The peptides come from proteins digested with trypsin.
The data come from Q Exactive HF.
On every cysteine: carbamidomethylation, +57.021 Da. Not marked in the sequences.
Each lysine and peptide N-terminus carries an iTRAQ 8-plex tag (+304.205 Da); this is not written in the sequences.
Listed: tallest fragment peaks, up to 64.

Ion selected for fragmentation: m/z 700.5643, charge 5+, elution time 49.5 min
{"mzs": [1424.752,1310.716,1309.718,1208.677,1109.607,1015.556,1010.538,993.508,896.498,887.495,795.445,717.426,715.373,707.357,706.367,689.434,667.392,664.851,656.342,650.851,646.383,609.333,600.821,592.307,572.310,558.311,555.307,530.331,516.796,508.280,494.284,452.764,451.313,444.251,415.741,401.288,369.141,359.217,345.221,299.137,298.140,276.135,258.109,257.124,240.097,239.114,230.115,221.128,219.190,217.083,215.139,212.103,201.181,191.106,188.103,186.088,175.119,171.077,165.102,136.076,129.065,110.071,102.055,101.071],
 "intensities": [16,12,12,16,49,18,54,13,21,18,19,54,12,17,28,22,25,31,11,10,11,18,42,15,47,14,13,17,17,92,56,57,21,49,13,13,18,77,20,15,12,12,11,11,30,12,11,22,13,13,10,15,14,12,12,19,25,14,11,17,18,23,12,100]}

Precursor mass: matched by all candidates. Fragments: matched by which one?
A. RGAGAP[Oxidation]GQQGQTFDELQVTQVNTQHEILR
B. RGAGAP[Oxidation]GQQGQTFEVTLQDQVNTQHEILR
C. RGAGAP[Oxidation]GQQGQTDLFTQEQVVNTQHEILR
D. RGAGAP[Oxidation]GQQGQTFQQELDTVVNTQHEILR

Option D.

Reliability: 90%
What each peak is: y(1) = 175.119, y(3) = 401.288, y(4) = 530.331, y(5) = 667.392, y(6) = 795.445, y(7) = 896.498, y(8) = 1010.538, y(9) = 1109.607, y(9)++ = 555.307, y(10) = 1208.677, y(11) = 1309.718, y(12) = 1424.752, b(4) = 646.383, b(5) = 717.426, b(5)++ = 359.217, b(6)++ = 415.741, b(7) = 887.495, b(7)++ = 444.251, b(8) = 1015.556, b(8)++ = 508.280, b(9)++ = 572.310, b(10)++ = 600.821, b(11)++ = 664.851, b(12)++ = 715.373, y(8)-NH3 = 993.508, b(10)-NH3++ = 592.307, b(11)-NH3++ = 656.342, b(12)-H2O++ = 706.367, a(5) = 689.434, int(GA) = 129.065, int(P[Oxidation]G) = 171.077, int(GQ) = 186.088, int(QT-H2O) = 212.103, int(DT) = 217.083, int(QT) = 230.115, int(QE-H2O) = 240.097, int(QQ) = 257.124, int(QE) = 258.109, int(FQ) = 276.135, imm Q = 101.071, imm E = 102.055, imm H = 110.071, y(11) isotope = 1310.716